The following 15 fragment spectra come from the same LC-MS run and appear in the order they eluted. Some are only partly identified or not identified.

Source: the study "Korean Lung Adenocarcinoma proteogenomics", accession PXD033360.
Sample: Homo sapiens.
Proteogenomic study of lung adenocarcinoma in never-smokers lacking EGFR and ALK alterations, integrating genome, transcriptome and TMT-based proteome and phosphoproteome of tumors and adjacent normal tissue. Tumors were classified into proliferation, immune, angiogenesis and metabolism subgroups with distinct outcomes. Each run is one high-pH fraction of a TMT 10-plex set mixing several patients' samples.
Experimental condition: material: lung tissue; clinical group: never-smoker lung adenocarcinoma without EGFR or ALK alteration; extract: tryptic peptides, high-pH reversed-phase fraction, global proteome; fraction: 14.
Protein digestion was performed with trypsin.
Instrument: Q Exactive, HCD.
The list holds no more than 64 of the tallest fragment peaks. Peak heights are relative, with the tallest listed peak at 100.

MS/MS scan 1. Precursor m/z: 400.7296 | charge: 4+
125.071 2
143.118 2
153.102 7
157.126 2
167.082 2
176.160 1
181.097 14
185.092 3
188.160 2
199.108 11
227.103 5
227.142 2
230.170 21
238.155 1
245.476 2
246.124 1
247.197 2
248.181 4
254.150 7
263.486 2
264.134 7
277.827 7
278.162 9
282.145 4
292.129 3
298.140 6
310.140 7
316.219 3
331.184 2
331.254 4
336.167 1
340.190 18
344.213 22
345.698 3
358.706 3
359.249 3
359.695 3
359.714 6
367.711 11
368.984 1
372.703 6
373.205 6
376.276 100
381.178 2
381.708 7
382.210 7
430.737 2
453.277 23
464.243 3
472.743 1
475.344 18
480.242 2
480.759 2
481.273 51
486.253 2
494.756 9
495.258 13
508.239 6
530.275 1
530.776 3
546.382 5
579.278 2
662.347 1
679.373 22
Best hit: (tmt)-NHPM(ox)TPEAVK(tmt) with an M+2 precursor (0.70); or (tmt)-NHPTM(ox)PEAVK(tmt) with an M+2 precursor (0.05); or (tmt)-NHP(ox)MTPEAVK(tmt) with an M+2 precursor (0.05); or (tmt)-NHPMTP(ox)EAVK(tmt) with an M+2 precursor (0.05)
Peak identities, assuming the first: int(TP-H2O) at 181.10, int(TP) at 199.11, int(PE) at 227.10, whole tag at 230.17, int(PEA) at 298.14, a1 at 316.22, b1 at 344.21, y1-NH3 at 359.25, y1 at 376.28, a2 at 453.28, b2-NH3 at 464.24, y2 at 475.34, b2 at 481.27, y3 at 546.38

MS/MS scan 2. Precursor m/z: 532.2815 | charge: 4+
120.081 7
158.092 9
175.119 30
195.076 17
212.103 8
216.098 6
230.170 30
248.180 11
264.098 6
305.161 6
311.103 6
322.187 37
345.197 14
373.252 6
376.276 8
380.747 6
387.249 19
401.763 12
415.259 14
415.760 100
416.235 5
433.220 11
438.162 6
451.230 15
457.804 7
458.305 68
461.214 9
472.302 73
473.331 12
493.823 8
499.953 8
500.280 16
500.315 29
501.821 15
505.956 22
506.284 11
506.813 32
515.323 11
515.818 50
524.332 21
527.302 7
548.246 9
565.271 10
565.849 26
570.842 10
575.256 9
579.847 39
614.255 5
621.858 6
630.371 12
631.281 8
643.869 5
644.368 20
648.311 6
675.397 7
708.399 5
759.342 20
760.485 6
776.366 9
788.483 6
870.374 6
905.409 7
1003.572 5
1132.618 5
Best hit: (tmt)-DAK(tmt)GISQEQMQEFR with an M+1 precursor (0.95)
Mods: a TMT 6/10/11-plex tag on the N-terminus and a TMT 6/10/11-plex tag on K3
Chemical formula: C85[13C]8H151N23[15N]2O29S
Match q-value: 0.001
Source protein: Alpha-actinin-4 (ACTN4, O43707)
Peak identities: immonium F at 120.08, y1-NH3 at 158.09, y1 at 175.12, int(SQ) at 216.10, whole tag at 230.17, y2-NH3 at 305.16, y2 at 322.19, b1 at 345.20, b3 2+ at 387.25, b4 2+ at 415.76, b2 at 416.24, y3-H2O at 433.22, y3 at 451.23, b5 2+ at 472.30, b6-H2O 2+ at 506.81, b6 2+ at 515.82, y8 2+ at 548.25, b7-H2O 2+ at 570.84, b7 2+ at 579.85, b8 2+ at 644.37, y10 2+ at 648.31, b9 2+ at 708.40

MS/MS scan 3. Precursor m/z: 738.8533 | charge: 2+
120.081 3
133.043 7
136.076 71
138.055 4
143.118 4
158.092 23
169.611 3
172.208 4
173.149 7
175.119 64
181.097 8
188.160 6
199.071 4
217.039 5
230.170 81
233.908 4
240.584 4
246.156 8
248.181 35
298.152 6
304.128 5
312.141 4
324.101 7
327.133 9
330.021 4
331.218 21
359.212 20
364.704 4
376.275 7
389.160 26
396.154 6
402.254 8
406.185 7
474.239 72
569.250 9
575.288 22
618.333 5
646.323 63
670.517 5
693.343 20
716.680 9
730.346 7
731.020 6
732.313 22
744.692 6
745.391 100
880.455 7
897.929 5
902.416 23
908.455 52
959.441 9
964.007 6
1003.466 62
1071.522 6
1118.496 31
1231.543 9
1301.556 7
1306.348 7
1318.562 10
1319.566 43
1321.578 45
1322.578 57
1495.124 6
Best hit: (tmt)-EDTAVYYC(cam)AR (0.99)
Mods: a TMT 6/10/11-plex tag on the N-terminus and carbamidomethylation on C8
Chemical formula: C61[13C]4H98N15[15N]O21S
Precursor error: +0.2 ppm
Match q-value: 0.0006
Peak identities: immonium C(cam) at 133.04, immonium Y at 136.08, y1-NH3 at 158.09, y1 at 175.12, whole tag at 230.17, y2 at 246.16, int(YC(cam)) at 324.10, int(YY) at 327.13, a1 at 331.22, b1 at 359.21, y3-NH3 at 389.16, y3 at 406.19, b2 at 474.24, y4 at 569.25, b3 at 575.29, a4 at 618.33, b4 at 646.32, parent-NH3 2+ at 730.35, y5 at 732.31, b5 at 745.39, a6 at 880.46, y7 at 902.42, b6 at 908.46, y8 at 1003.47, b7 at 1071.52, y9 at 1118.50, b8 at 1231.54

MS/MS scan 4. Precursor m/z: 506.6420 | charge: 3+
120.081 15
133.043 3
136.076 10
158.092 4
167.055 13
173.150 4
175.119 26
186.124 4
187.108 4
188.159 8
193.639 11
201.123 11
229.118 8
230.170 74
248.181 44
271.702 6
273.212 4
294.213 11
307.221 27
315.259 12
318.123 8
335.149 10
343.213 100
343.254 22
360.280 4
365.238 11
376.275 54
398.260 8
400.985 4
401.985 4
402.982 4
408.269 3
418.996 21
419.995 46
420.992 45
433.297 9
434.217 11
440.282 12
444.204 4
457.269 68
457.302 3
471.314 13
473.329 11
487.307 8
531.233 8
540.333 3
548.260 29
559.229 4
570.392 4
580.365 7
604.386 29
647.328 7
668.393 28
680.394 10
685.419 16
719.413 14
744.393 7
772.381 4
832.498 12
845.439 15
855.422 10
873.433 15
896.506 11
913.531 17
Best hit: (tmt)-RALDIDVEK(tmt) with an M+1 precursor (0.99)
Mods: a TMT 6/10/11-plex tag on the N-terminus and a TMT 6/10/11-plex tag on K9
Chemical formula: C61[13C]8H119N15[15N]2O20
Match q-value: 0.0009
Source protein: Phosphatidylinositol 4-phosphate 3-kinase C2 domain-containing subunit alpha (PIK3C2A, O00443)
Peak identities: b1 2+ at 193.64, whole tag at 230.17, b4 2+ at 343.21, y1 at 376.28, b2-NH3 at 440.28, b6 2+ at 457.27, y2-H2O at 487.31, b3 at 570.39, y3 at 604.39, b4-NH3 at 668.39, b4 at 685.42, y4 at 719.41, y5 at 832.50, b6-NH3 at 896.51, b6 at 913.53

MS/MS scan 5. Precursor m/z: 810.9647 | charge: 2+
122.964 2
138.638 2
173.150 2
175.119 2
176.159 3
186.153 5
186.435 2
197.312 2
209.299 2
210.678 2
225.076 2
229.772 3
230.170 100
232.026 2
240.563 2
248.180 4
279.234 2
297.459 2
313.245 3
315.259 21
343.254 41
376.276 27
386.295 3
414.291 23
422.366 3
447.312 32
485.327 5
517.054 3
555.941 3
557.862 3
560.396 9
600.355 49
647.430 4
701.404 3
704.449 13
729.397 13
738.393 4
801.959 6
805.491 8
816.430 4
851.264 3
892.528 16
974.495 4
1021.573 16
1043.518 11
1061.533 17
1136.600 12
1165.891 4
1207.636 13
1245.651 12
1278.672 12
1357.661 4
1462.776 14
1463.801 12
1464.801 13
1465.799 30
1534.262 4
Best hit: (tmt)-LAADESTGSIAK(tmt) (0.99)
Mods: a TMT 6/10/11-plex tag on the N-terminus and a TMT 6/10/11-plex tag on K12
Chemical formula: C64[13C]8H123N15[15N]2O24
Precursor error: +0.8 ppm
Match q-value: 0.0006
Source protein: Fructose-bisphosphate aldolase A (ALDOA, P04075)
Peak identities: whole tag at 230.17, a1 at 315.26, b1 at 343.25, y1 at 376.28, a2 at 386.30, b2 at 414.29, y2 at 447.31, b3 at 485.33, y3 at 560.40, b4 at 600.36, y4 at 647.43, a5 at 701.40, y5 at 704.45, b5 at 729.40, parent-H2O 2+ at 801.96, y6 at 805.49, b6 at 816.43, y7 at 892.53, b8 at 974.50, y8 at 1021.57, b9-H2O at 1043.52, b9 at 1061.53, y9 at 1136.60, y10 at 1207.64, b11 at 1245.65, y11 at 1278.67

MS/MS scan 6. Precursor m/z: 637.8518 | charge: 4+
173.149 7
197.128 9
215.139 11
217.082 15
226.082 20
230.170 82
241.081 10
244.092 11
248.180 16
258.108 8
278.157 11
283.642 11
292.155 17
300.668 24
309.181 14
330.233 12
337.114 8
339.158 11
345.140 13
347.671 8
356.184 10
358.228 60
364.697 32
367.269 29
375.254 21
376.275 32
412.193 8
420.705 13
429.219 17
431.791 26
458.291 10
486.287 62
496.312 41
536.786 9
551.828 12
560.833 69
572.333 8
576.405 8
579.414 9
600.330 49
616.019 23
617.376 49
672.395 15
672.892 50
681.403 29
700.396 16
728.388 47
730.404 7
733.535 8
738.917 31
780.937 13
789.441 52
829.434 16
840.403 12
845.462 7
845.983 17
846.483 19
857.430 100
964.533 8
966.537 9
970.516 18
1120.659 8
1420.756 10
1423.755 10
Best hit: (tmt)-QQNQEITDQLEEEK(tmt)K(tmt) with an M+1 precursor (0.99)
Mods: a TMT 6/10/11-plex tag on the N-terminus, a TMT 6/10/11-plex tag on K14 and a TMT 6/10/11-plex tag on K15
Chemical formula: C100[13C]12H186N25[15N]3O38
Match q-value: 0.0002
Source protein: Golgin subfamily A member 2 (GOLGA2, Q08379)
Peak identities: int(IT-H2O) at 197.13, int(IT) at 215.14, int(TD) at 217.08, whole tag at 230.17, int(DQ) at 244.09, int(QE) at 258.11, a1 at 330.23, int(TDQ) at 345.14, b1 at 358.23, y2 2+ at 367.27, y1 at 376.28, y3 2+ at 431.79, a2 at 458.29, b2 at 486.29, y4 2+ at 496.31, y5-H2O 2+ at 551.83, y5 2+ at 560.83, a3 at 572.33, b3 at 600.33, y6 2+ at 617.38, y7-H2O 2+ at 672.40, y7-NH3 2+ at 672.89, y7 2+ at 681.40, a4 at 700.40, b4 at 728.39, y8-NH3 2+ at 730.40, y2 at 733.54, y8 2+ at 738.92, y9 2+ at 789.44, a5 at 829.43, b5-NH3 at 840.40, y10 2+ at 845.98, y10 2+ iso1 at 846.48, b5 at 857.43, b6 at 970.52, y5 at 1120.66

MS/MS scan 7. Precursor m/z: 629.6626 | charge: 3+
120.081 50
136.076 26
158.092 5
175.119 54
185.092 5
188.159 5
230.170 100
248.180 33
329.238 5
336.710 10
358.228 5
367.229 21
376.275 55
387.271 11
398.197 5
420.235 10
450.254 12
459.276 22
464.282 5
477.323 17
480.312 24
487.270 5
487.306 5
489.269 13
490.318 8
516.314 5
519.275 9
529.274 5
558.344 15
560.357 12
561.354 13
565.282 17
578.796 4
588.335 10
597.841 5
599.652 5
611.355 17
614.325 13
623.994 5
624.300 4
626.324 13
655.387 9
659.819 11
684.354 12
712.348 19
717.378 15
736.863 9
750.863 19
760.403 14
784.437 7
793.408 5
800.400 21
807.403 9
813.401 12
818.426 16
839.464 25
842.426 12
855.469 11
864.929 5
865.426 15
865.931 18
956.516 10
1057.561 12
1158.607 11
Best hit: (tmt)-GYS(fo)FTTTAEREIVR (0.90)
Mods: a TMT 6/10/11-plex tag on the N-terminus and formylation on S3
Chemical formula: C80[13C]4H132N21[15N]O27
Precursor error: -4.1 ppm
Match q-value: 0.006
Peak identities: immonium F at 120.08, immonium Y at 136.08, y1-NH3 at 158.09, y1 at 175.12, whole tag at 230.17, y5 2+ at 336.71, y3 at 387.27, b2 at 450.25, y8 2+ at 487.27, y4 at 516.31, b3 at 565.28, parent-NH3 3+ at 623.99, y5-NH3 at 655.39, a4 at 684.35, b4 at 712.35, b11 2+ at 750.86, y6-NH3 at 784.44, b12 2+ at 807.40, b5 at 813.40, y7-NH3 at 855.47, y8-NH3 at 956.52, y9-NH3 at 1057.56, y10-NH3 at 1158.61

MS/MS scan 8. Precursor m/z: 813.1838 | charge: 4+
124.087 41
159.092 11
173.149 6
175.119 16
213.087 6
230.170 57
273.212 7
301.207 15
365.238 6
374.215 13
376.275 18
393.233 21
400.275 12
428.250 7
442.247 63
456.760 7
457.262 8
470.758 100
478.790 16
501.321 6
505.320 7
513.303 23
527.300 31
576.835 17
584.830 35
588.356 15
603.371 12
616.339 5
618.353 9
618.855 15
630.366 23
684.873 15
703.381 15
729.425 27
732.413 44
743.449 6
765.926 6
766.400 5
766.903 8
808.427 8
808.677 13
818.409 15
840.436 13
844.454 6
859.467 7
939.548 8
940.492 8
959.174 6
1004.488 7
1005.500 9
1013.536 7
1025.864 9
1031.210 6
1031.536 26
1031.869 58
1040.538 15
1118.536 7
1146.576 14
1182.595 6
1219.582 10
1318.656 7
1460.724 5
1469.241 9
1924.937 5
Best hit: (tmt)-AVTELGRPDAEYWNSQK(tmt)DILEQAR with an M+2 precursor (0.99)
Mods: a TMT 6/10/11-plex tag on the N-terminus and a TMT 6/10/11-plex tag on K17
Chemical formula: C137[13C]8H229N37[15N]2O45
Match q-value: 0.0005
Source protein: HLA class II histocompatibility antigen, DRB1 beta chain (HLA-DRB1, P01911)
Peak identities: immonium W at 159.09, y1 at 175.12, whole tag at 230.17, a1 at 273.21, b1 at 301.21, y3 at 374.22, b2 at 400.28, b7 2+ at 478.79, b3 at 501.32, b9 2+ at 584.83, y5 at 616.34, b4 at 630.37, b11 2+ at 684.87, y6 at 729.43, b5 at 743.45, y11 2+ at 765.93, b12 2+ at 766.40, b12 2+ iso1 at 766.90, parent-NH3 4+ at 808.43, parent-NH3 4+ iso1 at 808.68, b18 3+ at 840.44, y7 at 844.45, b7-NH3 at 939.55, y13 2+ at 940.49, y15-H2O 2+ at 1031.54, y15 2+ at 1040.54, y17 2+ at 1146.58

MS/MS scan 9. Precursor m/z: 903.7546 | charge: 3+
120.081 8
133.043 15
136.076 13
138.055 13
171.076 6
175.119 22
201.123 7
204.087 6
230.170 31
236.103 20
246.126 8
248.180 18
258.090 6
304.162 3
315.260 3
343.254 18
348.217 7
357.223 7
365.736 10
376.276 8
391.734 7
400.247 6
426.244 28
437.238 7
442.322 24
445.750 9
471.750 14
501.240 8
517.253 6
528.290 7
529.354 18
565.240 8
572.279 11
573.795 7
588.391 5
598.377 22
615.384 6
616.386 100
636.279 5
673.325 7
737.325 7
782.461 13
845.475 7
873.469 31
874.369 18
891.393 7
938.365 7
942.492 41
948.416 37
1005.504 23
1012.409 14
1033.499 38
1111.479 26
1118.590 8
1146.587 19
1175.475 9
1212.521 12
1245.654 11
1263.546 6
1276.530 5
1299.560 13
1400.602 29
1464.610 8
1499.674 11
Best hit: (tmt)-LVSSPC(cam)C(cam)IVTSTYGW(diox)TANM(ox)ER (0.90)
Mods: a TMT 6/10/11-plex tag on the N-terminus, carbamidomethylation on C6, carbamidomethylation on C7, dioxidation on W15 and oxidation on M19
Chemical formula: C111[13C]4H182N29[15N]O39S3
Precursor error: -1.0 ppm
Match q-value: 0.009
Source protein: Heat shock protein HSP 90-beta (HSP90AB1, P08238)
Peak identities: immonium C(cam) at 133.04, immonium Y at 136.08, y1 at 175.12, int(VT) at 201.12, whole tag at 230.17, int(PC(cam)) at 258.09, y2 at 304.16, a1 at 315.26, b1 at 343.25, b2 at 442.32, y4-CH4SO at 501.24, b3 at 529.35, y4 at 565.24, y5-CH4SO at 572.28, a4 at 588.39, b4-H2O at 598.38, b4 at 616.39, y5 at 636.28, y6-CH4SO at 673.33, y6 at 737.33, a6 at 845.48, b6 at 873.47, y7-CH4SO at 891.39, y7-NH3 at 938.37, y8-CH4SO at 948.42, a7 at 1005.50, y8 at 1012.41, b7 at 1033.50, y9-CH4SO at 1111.48, a8 at 1118.59, b8 at 1146.59, y9 at 1175.48, y10-CH4SO at 1212.52, b9 at 1245.65, y10 at 1276.53, y11-CH4SO at 1299.56, y12-CH4SO at 1400.60, y12 at 1464.61, y13-CH4SO at 1499.67

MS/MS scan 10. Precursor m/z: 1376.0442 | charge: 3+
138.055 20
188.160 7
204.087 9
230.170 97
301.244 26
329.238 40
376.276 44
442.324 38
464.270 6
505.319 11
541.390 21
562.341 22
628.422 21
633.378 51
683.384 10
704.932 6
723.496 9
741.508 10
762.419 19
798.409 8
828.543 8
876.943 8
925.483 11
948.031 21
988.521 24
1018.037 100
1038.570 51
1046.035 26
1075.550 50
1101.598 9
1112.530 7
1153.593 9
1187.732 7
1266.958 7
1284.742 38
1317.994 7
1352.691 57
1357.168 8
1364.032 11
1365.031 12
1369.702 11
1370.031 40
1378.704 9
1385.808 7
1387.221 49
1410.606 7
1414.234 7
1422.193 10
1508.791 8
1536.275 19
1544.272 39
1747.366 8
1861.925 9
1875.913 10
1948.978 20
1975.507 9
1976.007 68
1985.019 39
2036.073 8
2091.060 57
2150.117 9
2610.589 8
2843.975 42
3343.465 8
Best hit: (tmt)-VLVSLSAGGRDEGNYLDDALVRQDAQDLYEAGEK(tmt) with an M+1 precursor (0.99)
Mods: a TMT 6/10/11-plex tag on the N-terminus and a TMT 6/10/11-plex tag on K34
Chemical formula: C172[13C]8H288N46[15N]2O62
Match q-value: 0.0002
Source protein: Annexin A4 (ANXA4, P09525)
Peak identities: whole tag at 230.17, a1 at 301.24, b1 at 329.24, y1 at 376.28, b2 at 442.32, y2 at 505.32, b3 at 541.39, y3 at 562.34, b4 at 628.42, y4 at 633.38, b5-H2O at 723.50, b5 at 741.51, y5 at 762.42, b6 at 828.54, y6 at 925.48, b17 2+ at 988.52, y16 2+ at 1018.04, y7 at 1038.57, b18 2+ at 1046.04, y17 2+ at 1075.55, y8 at 1153.59, b11 at 1284.74, y10 at 1352.69, parent-H2O 3+ at 1369.70, parent-NH3 3+ at 1370.03, b24-NH3 2+ at 1378.70, b24 2+ at 1387.22, b25-NH3 2+ at 1414.23, b27 2+ at 1544.27, b18 at 2091.06

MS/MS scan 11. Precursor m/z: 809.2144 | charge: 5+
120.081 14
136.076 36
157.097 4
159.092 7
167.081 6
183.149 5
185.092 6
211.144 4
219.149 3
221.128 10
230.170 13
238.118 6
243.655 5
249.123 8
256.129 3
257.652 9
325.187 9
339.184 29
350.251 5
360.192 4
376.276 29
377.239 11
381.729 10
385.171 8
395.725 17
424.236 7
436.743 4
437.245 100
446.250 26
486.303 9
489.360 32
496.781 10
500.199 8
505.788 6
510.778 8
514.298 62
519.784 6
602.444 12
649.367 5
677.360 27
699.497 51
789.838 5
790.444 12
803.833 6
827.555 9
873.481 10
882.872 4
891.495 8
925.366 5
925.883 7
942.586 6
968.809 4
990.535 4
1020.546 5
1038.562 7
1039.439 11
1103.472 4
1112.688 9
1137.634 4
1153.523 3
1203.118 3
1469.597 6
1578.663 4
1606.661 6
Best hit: (tmt)-FHYLTFVPSAEDFYDC(cam)RVEHWGLDQPLLK(tmt) with an M+1 precursor (0.99)
Mods: a TMT 6/10/11-plex tag on the N-terminus, carbamidomethylation on C16 and a TMT 6/10/11-plex tag on K29
Chemical formula: C184[13C]8H276N42[15N]2O50S
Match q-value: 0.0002
Source protein: HLA class II histocompatibility antigen, DP alpha 1 chain (HLA-DPA1, P20036)
Peak identities: immonium F at 120.08, immonium Y at 136.08, int(PS-CO) at 157.10, immonium W at 159.09, int(PS-H2O) at 167.08, int(PL-CO) at 183.15, int(PS) at 185.09, int(PL) at 211.14, int(TF-CO) at 221.13, whole tag at 230.17, int(PSA-H2O) at 238.12, int(TF) at 249.12, int(PSA) at 256.13, b2 2+ at 257.65, b3 2+ at 339.18, y4 2+ at 350.25, y1 at 376.28, b1 at 377.24, int(PSAE) at 385.17, b4 2+ at 395.73, b5-H2O 2+ at 437.25, b5 2+ at 446.25, a2 at 486.30, y2 at 489.36, int(PSAED) at 500.20, b6-H2O 2+ at 510.78, b2 at 514.30, b6 2+ at 519.78, y3 at 602.44, a3 at 649.37, b3 at 677.36, y4 at 699.50, b4 at 790.44, y5 at 827.56, b5-H2O at 873.48, b5 at 891.50, y6 at 942.59, y22 3+ at 968.81, y14 2+ at 990.54, b6-H2O at 1020.55, b6 at 1038.56, y8 at 1112.69, b7 at 1137.63, y17 2+ at 1203.12

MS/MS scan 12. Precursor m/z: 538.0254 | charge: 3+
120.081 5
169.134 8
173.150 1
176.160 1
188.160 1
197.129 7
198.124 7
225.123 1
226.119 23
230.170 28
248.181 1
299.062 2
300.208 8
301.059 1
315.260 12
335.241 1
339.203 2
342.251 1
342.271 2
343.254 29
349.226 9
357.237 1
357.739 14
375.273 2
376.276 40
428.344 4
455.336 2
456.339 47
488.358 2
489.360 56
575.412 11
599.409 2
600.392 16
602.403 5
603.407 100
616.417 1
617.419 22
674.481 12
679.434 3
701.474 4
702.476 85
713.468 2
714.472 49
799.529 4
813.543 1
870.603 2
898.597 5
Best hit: (tmt)-IIFVPVPQLK(tmt) (0.99)
Mods: a TMT 6/10/11-plex tag on the N-terminus and a TMT 6/10/11-plex tag on K10
Chemical formula: C74[13C]8H136N14[15N]2O16
Precursor error: +0.9 ppm
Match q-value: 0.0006
Source protein: Small ribosomal subunit protein eS7 (RPS7, P62081)
Peak identities: immonium F at 120.08, int(VP-CO) at 169.13, int(VP) at 197.13, int(PQ-CO) at 198.12, int(PQ) at 226.12, whole tag at 230.17, a1 at 315.26, int(PQL) at 339.20, b1 at 343.25, y4-NH3 2+ at 349.23, y4 2+ at 357.74, y1 at 376.28, a2 at 428.34, b2 at 456.34, y2 at 489.36, a3 at 575.41, y3-H2O at 599.41, y3-NH3 at 600.39, b3 at 603.41, y3 at 617.42, a4 at 674.48, b4 at 702.48, y4 at 714.47, b5 at 799.53, y5 at 813.54, a6 at 870.60, b6 at 898.60

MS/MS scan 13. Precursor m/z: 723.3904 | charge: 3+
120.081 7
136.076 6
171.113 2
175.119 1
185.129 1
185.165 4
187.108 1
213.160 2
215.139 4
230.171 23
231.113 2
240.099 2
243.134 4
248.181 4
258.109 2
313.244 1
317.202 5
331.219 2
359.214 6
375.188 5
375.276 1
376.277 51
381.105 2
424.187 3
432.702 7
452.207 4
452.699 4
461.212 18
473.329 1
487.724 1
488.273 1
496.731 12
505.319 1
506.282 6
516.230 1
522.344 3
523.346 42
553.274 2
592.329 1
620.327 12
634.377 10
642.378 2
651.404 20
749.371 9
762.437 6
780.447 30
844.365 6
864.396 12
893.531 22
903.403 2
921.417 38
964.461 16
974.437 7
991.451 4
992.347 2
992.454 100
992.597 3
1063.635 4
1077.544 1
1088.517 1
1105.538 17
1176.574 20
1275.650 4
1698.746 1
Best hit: (tmt)-EFNEDGALAVLQ(deam)QFK(tmt) (0.99)
Mods: a TMT 6/10/11-plex tag on the N-terminus, deamidation on Q12 and a TMT 6/10/11-plex tag on K15
Chemical formula: C93[13C]8H156N20[15N]2O30
Precursor error: -3.4 ppm
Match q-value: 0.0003
Source protein: Heterogeneous nuclear ribonucleoprotein Q (SYNCRIP, O60506)
Peak identities: immonium F at 120.08, int(AV) at 171.11, int(AL) at 185.13, int(VL-CO) at 185.17, int(VL) at 213.16, int(LQ(deam)-CO) at 215.14, whole tag at 230.17, int(LQ(deam)) at 243.13, int(Q(deam)Q) at 258.11, a1 at 331.22, b1 at 359.21, y1 at 376.28, b2-H2O at 488.27, b2 at 506.28, y2 at 523.35, a3 at 592.33, b3 at 620.33, y3-NH3 at 634.38, y3 at 651.40, b4 at 749.37, y4-H2O at 762.44, y4 at 780.45, b5 at 864.40, y5 at 893.53, b6-H2O at 903.40, b6 at 921.42, a7 at 964.46, b7-H2O at 974.44, b7 at 992.45, y6 at 992.60, y7 at 1063.64, a8 at 1077.54, b8-NH3 at 1088.52, b8 at 1105.54, b9 at 1176.57, b10 at 1275.65

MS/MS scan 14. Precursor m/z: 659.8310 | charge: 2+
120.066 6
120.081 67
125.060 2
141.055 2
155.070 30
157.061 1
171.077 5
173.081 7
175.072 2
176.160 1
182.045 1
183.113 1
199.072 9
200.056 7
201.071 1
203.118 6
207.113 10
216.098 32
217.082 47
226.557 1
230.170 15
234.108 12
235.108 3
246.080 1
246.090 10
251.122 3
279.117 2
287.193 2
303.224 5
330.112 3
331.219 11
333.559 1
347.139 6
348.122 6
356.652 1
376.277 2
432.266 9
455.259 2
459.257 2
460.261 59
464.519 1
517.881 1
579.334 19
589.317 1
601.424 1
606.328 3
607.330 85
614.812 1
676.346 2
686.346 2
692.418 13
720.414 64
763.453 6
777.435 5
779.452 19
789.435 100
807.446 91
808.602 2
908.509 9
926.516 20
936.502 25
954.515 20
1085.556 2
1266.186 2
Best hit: (tmt)-TEFLSFMNT (0.99)
Mods: a TMT 6/10/11-plex tag on the N-terminus
Chemical formula: C57[13C]4H92N11[15N]O18S
Precursor error: -0.3 ppm
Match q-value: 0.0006
Source protein: Protein S100-A11 (S100A11, P31949)
Peak identities: y1 at 120.07, immonium F at 120.08, int(SF-CO) at 207.11, y2-H2O at 216.10, y2-NH3 at 217.08, whole tag at 230.17, y2 at 234.11, int(SF) at 235.11, int(MN) at 246.09, int(FM-CO) at 251.12, int(FM) at 279.12, a1 at 303.22, b1 at 331.22, y3-H2O at 347.14, y3-NH3 at 348.12, a2 at 432.27, b2 at 460.26, a3 at 579.33, b3-H2O at 589.32, b3 at 607.33, a4 at 692.42, b4 at 720.41, a5 at 779.45, b5-H2O at 789.44, b5 at 807.45, a6 at 926.52, b6-H2O at 936.50, b6 at 954.52, b7 at 1085.56

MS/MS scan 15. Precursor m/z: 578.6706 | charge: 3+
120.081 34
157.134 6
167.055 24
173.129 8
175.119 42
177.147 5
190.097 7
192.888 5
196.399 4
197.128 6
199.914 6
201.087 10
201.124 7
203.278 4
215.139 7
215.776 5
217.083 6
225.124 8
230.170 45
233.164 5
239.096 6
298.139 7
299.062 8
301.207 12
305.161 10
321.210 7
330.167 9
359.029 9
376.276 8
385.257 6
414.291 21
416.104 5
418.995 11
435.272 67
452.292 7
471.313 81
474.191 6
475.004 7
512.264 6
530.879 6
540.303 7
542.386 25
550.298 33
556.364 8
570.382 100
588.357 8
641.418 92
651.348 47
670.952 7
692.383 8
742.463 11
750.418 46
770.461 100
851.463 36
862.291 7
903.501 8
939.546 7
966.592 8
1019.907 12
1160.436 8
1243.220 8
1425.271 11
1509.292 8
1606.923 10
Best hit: (tmt)-ALGVAELTVTDLFR (0.99)
Mods: a TMT 6/10/11-plex tag on the N-terminus
Chemical formula: C76[13C]4H133N18[15N]O23
Precursor error: -1.5 ppm
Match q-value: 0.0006
Source protein: Lysophosphatidylcholine acyltransferase 1 (LPCAT1, Q8NF37)
Peak identities: immonium F at 120.08, int(TV-CO) at 173.13, y1 at 175.12, int(LT-H2O) at 197.13, int(AE) at 201.09, int(TV) at 201.12, int(LT) at 215.14, int(TD) at 217.08, whole tag at 230.17, b1 at 301.21, y2-NH3 at 305.16, int(TDL) at 330.17, b2 at 414.29, y3 at 435.27, b3 at 471.31, a4 at 542.39, y4 at 550.30, b4 at 570.38, b5 at 641.42, y5 at 651.35, a6 at 742.46, y6 at 750.42, b6 at 770.46, y7 at 851.46